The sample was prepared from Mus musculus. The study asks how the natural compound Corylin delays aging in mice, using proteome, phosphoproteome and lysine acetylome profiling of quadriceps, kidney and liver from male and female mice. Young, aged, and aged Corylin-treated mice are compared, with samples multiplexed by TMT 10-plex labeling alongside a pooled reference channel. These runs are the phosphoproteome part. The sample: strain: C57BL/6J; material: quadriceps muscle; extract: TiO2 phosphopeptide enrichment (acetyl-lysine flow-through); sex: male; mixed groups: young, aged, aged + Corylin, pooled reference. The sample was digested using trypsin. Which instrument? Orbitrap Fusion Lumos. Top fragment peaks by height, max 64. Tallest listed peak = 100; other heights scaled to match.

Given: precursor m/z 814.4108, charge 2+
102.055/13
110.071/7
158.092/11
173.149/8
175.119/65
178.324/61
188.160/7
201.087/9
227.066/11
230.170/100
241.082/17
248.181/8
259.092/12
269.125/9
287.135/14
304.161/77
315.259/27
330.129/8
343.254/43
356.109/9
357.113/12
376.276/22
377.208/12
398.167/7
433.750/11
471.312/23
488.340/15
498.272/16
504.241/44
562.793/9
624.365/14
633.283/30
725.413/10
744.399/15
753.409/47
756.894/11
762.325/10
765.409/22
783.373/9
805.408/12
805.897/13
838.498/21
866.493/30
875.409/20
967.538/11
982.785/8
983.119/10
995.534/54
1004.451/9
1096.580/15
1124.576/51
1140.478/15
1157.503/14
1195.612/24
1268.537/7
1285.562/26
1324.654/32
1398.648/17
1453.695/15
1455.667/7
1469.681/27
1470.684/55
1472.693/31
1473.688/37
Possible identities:
1. [TMT6plex]-IQH[Oxidation]ELEEAEER (low, 45%)
2. [TMT6plex]-LQH[Oxidation]ELEEAEER (low, 45%)
Leucine and isoleucine cannot be told apart here.
Matched peaks (top candidate): 175.119 (y1) | 304.161 (y2) | 504.241 (y4) | 633.283 (y5) | 762.325 (y6) | 875.409 (y7) | 1004.451 (y8) | 1157.503 (y9) | 1285.562 (y10) | 343.254 (b1) | 471.312 (b2) | 624.365 (b3) | 753.409 (b4) | 866.493 (b5) | 433.750 (b5^2) | 995.534 (b6) | 498.272 (b6^2) | 1124.576 (b7) | 562.793 (b7^2) | 1195.612 (b8) | 1324.654 (b9) | 1453.695 (b10) | 158.092 (y1-NH3) | 287.135 (y2-NH3) | 1140.478 (y9-NH3) | 1268.537 (y10-NH3) | 315.259 (a1) | 725.413 (a4) | 838.498 (a5) | 967.538 (a6) | 1096.580 (a7) | 805.408 (parent-H2O^2) | 805.897 (parent-NH3^2) | 201.087 (int EA) | 241.082 (int EE-H2O) | 259.092 (int EE) | 330.129 (int EEA) | 102.055 (immonium E) | 110.071 (immonium H) | 230.170 (cleaved tag)